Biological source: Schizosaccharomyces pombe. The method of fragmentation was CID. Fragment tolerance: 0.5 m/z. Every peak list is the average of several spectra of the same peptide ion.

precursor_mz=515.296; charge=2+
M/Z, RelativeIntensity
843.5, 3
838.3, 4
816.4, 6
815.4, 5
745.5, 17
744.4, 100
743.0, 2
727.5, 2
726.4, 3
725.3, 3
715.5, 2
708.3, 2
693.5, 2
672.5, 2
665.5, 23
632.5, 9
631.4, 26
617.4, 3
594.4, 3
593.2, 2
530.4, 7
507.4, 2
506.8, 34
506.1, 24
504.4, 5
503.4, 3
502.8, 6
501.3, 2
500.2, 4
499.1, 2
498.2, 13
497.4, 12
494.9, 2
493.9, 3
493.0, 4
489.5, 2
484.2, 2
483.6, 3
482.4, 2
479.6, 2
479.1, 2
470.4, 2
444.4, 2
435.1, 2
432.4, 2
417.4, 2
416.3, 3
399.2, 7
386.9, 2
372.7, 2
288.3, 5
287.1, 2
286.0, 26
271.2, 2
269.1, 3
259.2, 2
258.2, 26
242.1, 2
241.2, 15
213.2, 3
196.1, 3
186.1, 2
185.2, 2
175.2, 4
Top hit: WVLTNQLR
Confidence: 99%
Formula: C47H76N14O12 | Theoretical neutral mass: 1028.5767 Da | Backbone bonds with an ion: 7 of 7 | Source protein: Uncharacterized protein C19F5.03 (SPBC19F5.03, O60162) | Protein positions: 396-403 | Order not shown by the fragments: none
Fragment ions: 175.2 = y_1, 258.2 = a_2, 286.0 = b_2, 288.3 = y_2, 416.3 = y_3, 500.2 = b_4, 506.1 = prec-H2O²⁺, 530.4 = y_4, 631.4 = y_5, 632.5 = y_5+i, 725.3 = b_6-NH3, 744.4 = y_6, 745.5 = y_6+i, 843.5 = y_7